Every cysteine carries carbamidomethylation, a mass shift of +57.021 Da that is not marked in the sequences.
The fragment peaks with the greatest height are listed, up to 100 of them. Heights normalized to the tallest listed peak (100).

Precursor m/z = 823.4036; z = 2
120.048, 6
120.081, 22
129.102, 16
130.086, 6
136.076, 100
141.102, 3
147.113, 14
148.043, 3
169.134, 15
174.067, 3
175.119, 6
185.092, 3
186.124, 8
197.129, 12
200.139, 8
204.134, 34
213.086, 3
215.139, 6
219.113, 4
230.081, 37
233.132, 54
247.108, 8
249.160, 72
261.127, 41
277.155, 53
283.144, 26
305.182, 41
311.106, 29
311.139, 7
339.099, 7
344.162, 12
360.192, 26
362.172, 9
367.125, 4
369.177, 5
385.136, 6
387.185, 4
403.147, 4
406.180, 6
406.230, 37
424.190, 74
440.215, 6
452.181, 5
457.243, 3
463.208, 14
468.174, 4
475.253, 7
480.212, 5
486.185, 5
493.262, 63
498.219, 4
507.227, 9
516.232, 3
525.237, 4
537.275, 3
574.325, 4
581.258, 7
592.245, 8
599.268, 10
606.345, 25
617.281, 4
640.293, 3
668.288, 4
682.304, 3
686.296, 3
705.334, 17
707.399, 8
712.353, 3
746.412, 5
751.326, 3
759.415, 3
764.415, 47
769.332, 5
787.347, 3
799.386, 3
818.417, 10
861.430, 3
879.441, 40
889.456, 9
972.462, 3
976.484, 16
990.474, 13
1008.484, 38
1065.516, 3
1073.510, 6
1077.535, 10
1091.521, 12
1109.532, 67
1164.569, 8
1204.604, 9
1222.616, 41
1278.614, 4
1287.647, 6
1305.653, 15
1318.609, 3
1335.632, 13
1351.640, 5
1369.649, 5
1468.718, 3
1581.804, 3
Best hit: LYM(ox)LTEDGTLSTTGK
Confidence in the match: high, 99%
Molecular formula: C70H116N16O27S
Monoisotopic mass: 1644.7917 Da
Precursor mass error: +0.6 ppm
Explained intensity: 72%
Protein match: Citrate transport protein (LOC118274561, A0A2H1V868)
Residues: 117-131
Order not fixed by the main ion series: L1-Y2
Explained peaks:
  147.113 y1
  204.134 y2
  305.182 y3
  406.230 y4
  493.262 y5
  606.345 y6
  707.399 y7
  764.415 y8
  879.441 y9
  1008.484 y10
  1109.532 y11
  1222.616 y12
  1369.649 y13
  277.155 b2
  424.190 b3
  537.275 b4
  129.102 y1-H2O
  130.086 y1-NH3
  186.124 y2-H2O
  475.253 y5-H2O
  861.430 y9-H2O
  990.474 y10-H2O
  1091.521 y11-H2O
  1204.604 y12-H2O
  1305.653 y13-CH4SO
  1351.640 y13-H2O
  1468.718 y14-CH4SO
  360.192 b3-CH4SO
  406.180 b3-H2O
  574.325 b5-CH4SO
  249.160 a2
  197.129 internal LT-H2O
  215.139 internal LT
  233.132 internal M(ox)L-CO
  261.127 internal M(ox)L
  311.106 internal YM(ox)
  344.162 internal M(ox)LT-H2O
  362.172 internal M(ox)LT
  387.185 internal DGTL
  403.147 internal TEDG
  525.237 internal YM(ox)LT
  136.076 Imm-Y

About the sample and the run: Organisms in this study: Spodoptera frugiperda and Trichoplusia ni. Experimental condition: strain: Sf21; material: cells; extract: tryptic peptides, high pH reversed-phase prefractionated; method: MaxQuant Andromeda peak list, HCD FTMS. The enzyme used for digestion was trypsin. The software merged each recognised isotope cluster into one peak at charge 1.